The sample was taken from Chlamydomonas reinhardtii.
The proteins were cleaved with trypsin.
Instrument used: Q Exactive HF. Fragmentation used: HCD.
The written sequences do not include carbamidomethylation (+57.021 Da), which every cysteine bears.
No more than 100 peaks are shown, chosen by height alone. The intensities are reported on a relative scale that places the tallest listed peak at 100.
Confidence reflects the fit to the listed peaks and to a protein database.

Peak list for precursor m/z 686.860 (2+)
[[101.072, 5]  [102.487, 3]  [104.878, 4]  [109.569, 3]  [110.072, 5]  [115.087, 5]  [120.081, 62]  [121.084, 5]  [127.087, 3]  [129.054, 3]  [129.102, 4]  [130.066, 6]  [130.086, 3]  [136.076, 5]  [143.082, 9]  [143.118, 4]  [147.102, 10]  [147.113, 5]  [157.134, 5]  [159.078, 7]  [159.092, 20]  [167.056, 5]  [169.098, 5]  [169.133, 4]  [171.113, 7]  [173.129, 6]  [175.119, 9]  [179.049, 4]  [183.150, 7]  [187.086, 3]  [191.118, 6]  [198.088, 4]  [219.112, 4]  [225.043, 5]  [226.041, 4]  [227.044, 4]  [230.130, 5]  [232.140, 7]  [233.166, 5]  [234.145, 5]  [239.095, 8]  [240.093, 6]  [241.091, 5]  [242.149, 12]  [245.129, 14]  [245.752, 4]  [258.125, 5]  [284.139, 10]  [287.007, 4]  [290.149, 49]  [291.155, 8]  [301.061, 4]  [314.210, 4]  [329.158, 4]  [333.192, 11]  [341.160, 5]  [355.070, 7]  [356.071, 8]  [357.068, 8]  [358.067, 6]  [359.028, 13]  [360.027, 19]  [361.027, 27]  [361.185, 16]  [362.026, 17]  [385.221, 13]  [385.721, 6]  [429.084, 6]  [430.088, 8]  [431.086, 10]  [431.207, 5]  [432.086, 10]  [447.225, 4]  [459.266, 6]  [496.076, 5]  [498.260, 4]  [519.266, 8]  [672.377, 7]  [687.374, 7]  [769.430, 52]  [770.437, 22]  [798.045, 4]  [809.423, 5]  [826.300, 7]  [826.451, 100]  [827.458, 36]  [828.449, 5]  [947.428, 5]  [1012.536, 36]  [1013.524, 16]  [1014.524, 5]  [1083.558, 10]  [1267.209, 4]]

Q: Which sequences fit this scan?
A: {"AAFAWGPGGVVQGR": 0.99}

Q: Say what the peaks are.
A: [(826.451, "y9"), (120.081, "imm(F)"), (769.430, "y8"), (290.149, "b3"), (1012.536, "y10"), (827.458, "y9 iso1"), (770.437, "y8 iso1"), (159.092, "imm(W)"), (361.185, "b4"), (1013.524, "b11"), (385.221, "y8++"), (333.192, "a4"), (1083.558, "y11"), (143.082, "b2"), (175.119, "y1"), (291.155, "b3 iso1"), (672.377, "y7"), (232.140, "y2"), (459.266, "y4"), (385.721, "y8++ iso1"), (191.118, "internal AF-CO"), (115.087, "a2"), (1014.524, "b11 iso1"), (230.130, "internal AW-CO"), (341.160, "internal WGP"), (809.423, "y9-NH3"), (121.084, "imm(F) iso1"), (101.072, "imm(Q)"), (258.125, "internal AW"), (498.260, "y10-NH3++"), (219.112, "internal AF")]

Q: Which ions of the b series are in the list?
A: b2, b3, b4 and b11.

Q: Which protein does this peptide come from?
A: Polycystin cation channel PKD1/PKD2 domain-containing protein (CHLRE_12g539650v5, A0A2K3D706), residues 2125 to 2138.

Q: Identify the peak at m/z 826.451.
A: The peak at m/z 826.451 belongs to y9, i.e. the last 9 residues (GPGGVVQGR), charge 1+.